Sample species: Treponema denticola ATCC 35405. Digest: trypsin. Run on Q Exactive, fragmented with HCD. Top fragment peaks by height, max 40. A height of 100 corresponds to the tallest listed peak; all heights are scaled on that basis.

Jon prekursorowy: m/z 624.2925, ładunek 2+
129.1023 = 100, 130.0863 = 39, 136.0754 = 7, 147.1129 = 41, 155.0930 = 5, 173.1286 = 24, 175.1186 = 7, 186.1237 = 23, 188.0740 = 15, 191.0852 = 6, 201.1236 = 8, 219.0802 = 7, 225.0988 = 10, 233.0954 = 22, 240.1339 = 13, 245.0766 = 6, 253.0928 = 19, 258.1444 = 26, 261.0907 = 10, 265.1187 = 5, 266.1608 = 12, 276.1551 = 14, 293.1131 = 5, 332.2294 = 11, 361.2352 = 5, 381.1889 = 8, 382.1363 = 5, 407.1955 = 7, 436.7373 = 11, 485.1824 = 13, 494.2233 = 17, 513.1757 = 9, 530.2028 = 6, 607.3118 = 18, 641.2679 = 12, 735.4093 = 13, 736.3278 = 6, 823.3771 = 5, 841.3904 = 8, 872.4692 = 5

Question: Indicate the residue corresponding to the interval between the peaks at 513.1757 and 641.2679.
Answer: The spacing of 128.0922 matches lysine (K), whose residue mass is 128.0950.

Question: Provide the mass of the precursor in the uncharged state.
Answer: M = (m/z − 1.00728) × 2 = 1246.570 Da.

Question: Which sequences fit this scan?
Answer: {"MEDHKISMEK": "very high"}

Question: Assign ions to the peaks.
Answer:
m/z 129.10: y1-H2O
m/z 147.11: y1
m/z 130.09: y1-NH3
m/z 258.14: y2-H2O
m/z 173.13: int IS-CO
m/z 233.10: a2
m/z 253.09: int DH
m/z 607.31: y5
m/z 494.22: y4
m/z 276.16: y2
m/z 485.18: a4
m/z 735.41: y6
m/z 266.16: int HK
m/z 641.27: b5
m/z 436.74: y7++
m/z 225.10: int DH-CO
m/z 261.09: b2
m/z 513.18: b4
m/z 201.12: int IS
m/z 841.39: b7
m/z 381.19: int DHK
m/z 407.20: y3
m/z 219.08: int SM
m/z 191.09: int SM-CO
m/z 245.08: int ED
m/z 823.38: b7-H2O
m/z 382.14: int EDH
m/z 872.47: y7